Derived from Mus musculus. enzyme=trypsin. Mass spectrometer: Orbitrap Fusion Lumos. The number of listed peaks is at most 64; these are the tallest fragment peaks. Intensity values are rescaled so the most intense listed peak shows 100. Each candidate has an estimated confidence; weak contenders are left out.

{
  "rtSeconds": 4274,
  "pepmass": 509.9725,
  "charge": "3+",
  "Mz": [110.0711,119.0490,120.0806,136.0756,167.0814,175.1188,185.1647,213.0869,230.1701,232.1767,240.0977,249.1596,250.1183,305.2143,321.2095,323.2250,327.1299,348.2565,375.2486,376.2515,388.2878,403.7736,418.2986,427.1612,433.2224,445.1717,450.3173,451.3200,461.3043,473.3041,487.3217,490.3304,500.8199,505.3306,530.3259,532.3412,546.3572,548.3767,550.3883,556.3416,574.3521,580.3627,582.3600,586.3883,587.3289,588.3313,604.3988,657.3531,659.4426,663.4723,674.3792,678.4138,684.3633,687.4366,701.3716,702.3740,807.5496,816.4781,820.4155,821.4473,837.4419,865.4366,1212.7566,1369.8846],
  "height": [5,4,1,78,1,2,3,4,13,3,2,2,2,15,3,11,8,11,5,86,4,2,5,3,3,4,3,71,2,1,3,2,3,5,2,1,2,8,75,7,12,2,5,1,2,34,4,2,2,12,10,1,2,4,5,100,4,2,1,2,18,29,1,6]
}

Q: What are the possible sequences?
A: (+304.21)-APDNYIVK(+304.21) - near certain, 99%

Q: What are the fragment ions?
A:
136.0756	imm Y
213.0869	int PD
305.2143	tag ion
327.1299	int PDN
348.2565	a1
376.2515	b1
451.3200	y1
473.3041	b2
550.3883	y2
588.3313	b3
663.4723	y3
674.3792	a4
684.3633	b4-H2O
702.3740	b4
837.4419	a5
865.4366	b5

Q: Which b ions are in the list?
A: b1, b2, b3, b4 and b5.

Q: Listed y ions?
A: y1, y2 and y3.

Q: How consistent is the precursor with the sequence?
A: The expected m/z is 509.9724, making the error +0.2 ppm.

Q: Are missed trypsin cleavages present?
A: Count: 0.